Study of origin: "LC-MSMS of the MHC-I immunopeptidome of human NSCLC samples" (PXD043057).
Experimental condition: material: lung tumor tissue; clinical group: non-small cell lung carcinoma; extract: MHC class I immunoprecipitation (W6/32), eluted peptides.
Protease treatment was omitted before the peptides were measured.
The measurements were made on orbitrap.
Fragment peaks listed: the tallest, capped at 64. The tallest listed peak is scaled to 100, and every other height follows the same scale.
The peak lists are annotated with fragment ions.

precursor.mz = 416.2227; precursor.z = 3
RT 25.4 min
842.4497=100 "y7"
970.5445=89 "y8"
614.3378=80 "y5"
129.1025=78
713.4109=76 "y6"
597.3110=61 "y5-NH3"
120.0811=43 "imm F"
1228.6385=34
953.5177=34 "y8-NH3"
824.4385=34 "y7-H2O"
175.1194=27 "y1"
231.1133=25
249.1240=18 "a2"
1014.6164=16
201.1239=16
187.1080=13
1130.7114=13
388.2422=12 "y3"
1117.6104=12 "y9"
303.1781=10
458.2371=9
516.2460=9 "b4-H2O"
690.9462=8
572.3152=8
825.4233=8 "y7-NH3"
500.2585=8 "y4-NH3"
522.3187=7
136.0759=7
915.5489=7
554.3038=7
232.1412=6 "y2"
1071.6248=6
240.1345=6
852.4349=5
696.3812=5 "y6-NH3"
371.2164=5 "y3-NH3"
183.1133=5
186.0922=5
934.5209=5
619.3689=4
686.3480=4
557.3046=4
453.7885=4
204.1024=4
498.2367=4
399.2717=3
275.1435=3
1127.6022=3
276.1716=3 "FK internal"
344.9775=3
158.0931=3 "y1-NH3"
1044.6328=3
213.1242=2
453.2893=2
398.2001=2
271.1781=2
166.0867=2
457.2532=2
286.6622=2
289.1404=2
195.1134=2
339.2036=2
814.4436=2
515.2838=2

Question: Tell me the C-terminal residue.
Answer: Arginine (R).

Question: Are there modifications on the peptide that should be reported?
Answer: No, none to report.

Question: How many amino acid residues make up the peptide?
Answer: A total of 10 residues.

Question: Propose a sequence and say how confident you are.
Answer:
- EFKEVPERGR, probability 99%

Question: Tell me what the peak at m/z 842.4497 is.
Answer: Ion: y7. m/z: 842.4497. Corresponds to the last 7 residues (EVPERGR), charge 1+.